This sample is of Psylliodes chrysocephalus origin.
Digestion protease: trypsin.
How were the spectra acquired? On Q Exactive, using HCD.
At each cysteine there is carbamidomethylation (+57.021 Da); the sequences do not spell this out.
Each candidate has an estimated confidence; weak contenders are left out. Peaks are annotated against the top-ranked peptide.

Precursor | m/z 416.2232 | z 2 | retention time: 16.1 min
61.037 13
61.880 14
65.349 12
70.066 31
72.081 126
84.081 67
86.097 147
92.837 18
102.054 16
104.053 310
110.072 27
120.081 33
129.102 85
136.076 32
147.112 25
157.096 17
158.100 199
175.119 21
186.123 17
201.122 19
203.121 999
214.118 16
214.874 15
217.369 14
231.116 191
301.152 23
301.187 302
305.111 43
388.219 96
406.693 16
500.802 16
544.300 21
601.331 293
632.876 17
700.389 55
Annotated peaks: 147.112 is y1; 301.187 is y3; 388.219 is y4; 601.331 is y7; 231.116 is b2; 129.102 is y1-H2O; 186.123 is y2-H2O; 203.121 is a2; 157.096 is int VG; 214.118 is int VGG; 301.152 is int GGVS; 70.066 is imm. P; 72.081 is imm. V; 84.081 is imm. K-NH3; 104.053 is imm. M
Proposed peptides:
- MVGGVSPGK (99%)
Modified residues: none; Monoisotopic mass: 830.4320 Da; Matched intensity: 78%; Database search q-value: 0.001; Protein match: Succinate--CoA ligase [ADP/GDP-forming] subunit alpha, mitochondrial (PSYICH_LOCUS4634, A0A9P0GB49); Position in protein: 66-74